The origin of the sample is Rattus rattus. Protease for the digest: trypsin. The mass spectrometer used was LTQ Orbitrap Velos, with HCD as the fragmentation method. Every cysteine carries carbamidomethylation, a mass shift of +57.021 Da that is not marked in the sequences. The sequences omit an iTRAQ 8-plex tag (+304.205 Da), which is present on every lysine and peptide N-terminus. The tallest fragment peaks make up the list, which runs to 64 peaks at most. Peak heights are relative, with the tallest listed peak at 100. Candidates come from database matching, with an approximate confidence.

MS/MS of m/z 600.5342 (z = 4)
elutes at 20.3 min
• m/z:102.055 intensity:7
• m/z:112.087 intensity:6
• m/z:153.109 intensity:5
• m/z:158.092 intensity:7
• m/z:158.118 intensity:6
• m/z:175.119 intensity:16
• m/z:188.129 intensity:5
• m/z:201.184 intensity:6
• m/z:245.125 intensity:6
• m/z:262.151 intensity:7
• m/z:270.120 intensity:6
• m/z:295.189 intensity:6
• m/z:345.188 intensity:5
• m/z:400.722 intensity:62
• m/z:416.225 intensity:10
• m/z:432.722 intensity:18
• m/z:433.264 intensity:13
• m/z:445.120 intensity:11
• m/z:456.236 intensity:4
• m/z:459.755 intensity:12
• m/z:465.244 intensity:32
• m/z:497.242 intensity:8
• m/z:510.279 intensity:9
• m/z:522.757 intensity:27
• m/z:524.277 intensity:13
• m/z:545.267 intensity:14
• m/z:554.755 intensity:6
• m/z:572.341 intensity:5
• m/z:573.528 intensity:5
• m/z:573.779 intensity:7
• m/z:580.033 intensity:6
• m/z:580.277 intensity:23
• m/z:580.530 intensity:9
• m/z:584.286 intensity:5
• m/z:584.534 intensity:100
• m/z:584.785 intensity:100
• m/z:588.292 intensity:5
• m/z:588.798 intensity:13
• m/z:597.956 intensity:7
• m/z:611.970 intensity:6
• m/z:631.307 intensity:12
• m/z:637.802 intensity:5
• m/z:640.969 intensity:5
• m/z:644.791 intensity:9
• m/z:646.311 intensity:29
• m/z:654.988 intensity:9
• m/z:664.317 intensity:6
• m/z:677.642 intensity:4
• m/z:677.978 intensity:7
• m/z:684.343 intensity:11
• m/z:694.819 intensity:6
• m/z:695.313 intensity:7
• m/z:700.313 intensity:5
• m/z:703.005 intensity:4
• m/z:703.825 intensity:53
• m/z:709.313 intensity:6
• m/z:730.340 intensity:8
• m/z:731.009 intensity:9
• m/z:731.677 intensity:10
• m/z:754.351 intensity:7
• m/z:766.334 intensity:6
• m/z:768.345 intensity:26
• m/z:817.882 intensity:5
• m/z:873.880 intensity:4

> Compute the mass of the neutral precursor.
2398.108 Da, which is the difference m/z − 1.00728 multiplied by 4.

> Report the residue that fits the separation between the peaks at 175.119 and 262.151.
The residue matching the gap of 87.032 is serine (S), residue mass 87.032.

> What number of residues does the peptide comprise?
17 amino acid residues.

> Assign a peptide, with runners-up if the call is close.
  QRNTNEEDDEVREAM[Oxidation]SR	confident

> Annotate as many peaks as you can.
175.12 (y1) | 262.15 (y2) | 432.72 (y7^2+) | 497.24 (y8^2+) | 554.76 (y9^2+) | 295.19 (b2^2+) | 459.76 (b5^2+) | 524.28 (b6^2+) | 588.80 (b7^2+) | 646.31 (b8^2+) | 703.83 (b9^2+) | 768.35 (b10^2+) | 817.88 (b11^2+) | 664.32 (b14^3+) | 158.09 (y1-NH3) | 245.13 (y2-NH3) | 345.19 (y3-CH4SO) | 416.23 (y4-CH4SO) | 545.27 (y5-CH4SO) | 400.72 (y7-CH4SO^2+) | 465.24 (y8-CH4SO^2+) | 522.76 (y9-CH4SO^2+) | 572.34 (b2-NH3) | 637.80 (b8-NH3^2+) | 694.82 (b9-H2O^2+) | 695.31 (b9-NH3^2+) | 584.53 (precursor-CH4SO^4+) | 102.06 (E immonium) | 112.09 (R-NH3 immonium) | 584.79 (precursor-CH4SO^4+ isotope)

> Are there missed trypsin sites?
2 missed: after R2 and R12.

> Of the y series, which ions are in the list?
y1, y2, y7, y8 and y9.

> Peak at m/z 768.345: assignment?
m/z 768.345 is due to b10^2+, that is, the first 10 residues (QRNTNEEDDE), charge 2+.

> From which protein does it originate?
Double-strand break repair protein MRE11 (Mre11, Q9JIM0, Rattus norvegicus), residues 510 to 526.